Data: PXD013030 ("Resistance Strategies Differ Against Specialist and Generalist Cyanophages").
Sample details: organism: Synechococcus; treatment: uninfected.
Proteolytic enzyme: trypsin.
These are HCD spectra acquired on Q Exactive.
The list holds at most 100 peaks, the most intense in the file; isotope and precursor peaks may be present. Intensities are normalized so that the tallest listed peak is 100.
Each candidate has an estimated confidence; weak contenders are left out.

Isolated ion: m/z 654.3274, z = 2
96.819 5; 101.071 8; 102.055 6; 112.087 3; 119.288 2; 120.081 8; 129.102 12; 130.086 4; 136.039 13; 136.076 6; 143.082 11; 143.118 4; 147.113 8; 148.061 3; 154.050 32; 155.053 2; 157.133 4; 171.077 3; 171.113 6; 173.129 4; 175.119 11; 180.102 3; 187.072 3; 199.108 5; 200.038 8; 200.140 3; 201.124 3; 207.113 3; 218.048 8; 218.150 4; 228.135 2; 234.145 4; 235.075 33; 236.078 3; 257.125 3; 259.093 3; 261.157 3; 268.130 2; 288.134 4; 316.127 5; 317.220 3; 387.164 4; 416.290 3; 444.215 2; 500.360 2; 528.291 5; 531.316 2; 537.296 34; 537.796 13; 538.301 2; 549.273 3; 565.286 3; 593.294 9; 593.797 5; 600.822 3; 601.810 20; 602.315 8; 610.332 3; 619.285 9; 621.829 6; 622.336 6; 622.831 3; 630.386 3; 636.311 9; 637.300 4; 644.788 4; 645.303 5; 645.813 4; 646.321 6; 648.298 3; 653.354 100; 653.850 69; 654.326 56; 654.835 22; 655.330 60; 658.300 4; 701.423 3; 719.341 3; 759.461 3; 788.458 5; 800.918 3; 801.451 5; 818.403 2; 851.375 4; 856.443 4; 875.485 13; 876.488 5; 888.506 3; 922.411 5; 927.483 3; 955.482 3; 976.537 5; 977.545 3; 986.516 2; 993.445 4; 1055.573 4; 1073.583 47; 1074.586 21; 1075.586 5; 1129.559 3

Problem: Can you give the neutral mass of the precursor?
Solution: Result 1306.640 Da; calc: (m/z − 1.00728) × 2.

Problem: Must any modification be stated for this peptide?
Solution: Yes, as follows: oxidation on M2.

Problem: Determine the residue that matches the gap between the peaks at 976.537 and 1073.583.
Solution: The separation is 97.046, consistent with proline (P) at residue mass 97.053.

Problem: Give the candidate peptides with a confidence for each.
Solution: SM(+15.99)PTSSAVDVVAK (prob. 99%)

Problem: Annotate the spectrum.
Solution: 147.113 y1, 218.150 y2, 317.220 y3, 416.290 y4, 531.316 y5, 630.386 y6, 701.423 y7, 788.458 y8, 875.485 y9, 976.537 y10, 1073.583 y11, 537.296 y11^2, 235.075 b2, 129.102 y1-H2O, 130.086 y1-NH3, 200.140 y2-H2O, 201.124 y2-NH3, 1055.573 y11-H2O, 528.291 y11-H2O^2, 601.810 y12-H2O^2, 171.077 b2-CH4SO, 268.130 b3-CH4SO, 622.336 precursor-CH4SO^2, 645.813 precursor-NH3^2, 236.078 b2 13C, 537.796 y11^2 13C, 538.301 y11^2 13C2, 602.315 y12-H2O^2 13C, 646.321 precursor-NH3^2 13C, 876.488 y9 13C, 977.545 y10 13C, 1074.586 y11 13C, 1075.586 y11 13C2

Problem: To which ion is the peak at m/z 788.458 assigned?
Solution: The peak at m/z 788.458 belongs to y8, i.e. the last 8 residues (SAVDVVAK), charge 1+.